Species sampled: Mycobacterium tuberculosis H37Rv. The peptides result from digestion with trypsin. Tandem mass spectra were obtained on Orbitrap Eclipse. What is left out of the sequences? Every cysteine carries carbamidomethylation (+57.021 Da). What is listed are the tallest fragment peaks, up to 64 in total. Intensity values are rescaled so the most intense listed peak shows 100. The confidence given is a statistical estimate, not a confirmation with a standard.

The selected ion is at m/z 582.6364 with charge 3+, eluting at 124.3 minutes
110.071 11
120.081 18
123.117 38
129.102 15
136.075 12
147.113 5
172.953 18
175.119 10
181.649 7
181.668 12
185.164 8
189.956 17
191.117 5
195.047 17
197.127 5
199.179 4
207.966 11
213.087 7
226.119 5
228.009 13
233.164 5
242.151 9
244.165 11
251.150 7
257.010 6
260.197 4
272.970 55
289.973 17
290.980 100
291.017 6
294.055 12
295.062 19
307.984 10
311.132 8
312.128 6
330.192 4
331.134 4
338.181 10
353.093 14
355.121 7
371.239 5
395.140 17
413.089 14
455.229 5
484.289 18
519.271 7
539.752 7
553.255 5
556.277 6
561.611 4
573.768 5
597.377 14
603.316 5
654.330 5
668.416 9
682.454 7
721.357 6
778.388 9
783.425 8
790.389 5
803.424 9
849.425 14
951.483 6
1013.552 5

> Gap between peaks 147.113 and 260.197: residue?
gap=113.084; residue=leucine or isoleucine (L/I); residue mass=113.084

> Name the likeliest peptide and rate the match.
LQLHGGDGANDAISHIK
Confidence in the match: very strong, 99%
Runners-up: none in contention

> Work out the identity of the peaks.
484.289 y4, 129.102 y1-H2O, 849.425 b9, 597.377 y5, 110.071 H immonium, 778.388 b8, 668.416 y6, 242.151 b2, 783.425 y7, 539.752 b11++, 951.483 y9-NH3, 721.357 b7, 147.113 y1, 260.197 y2

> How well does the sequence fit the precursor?
Calc. m/z 582.6358, error +1.0 ppm.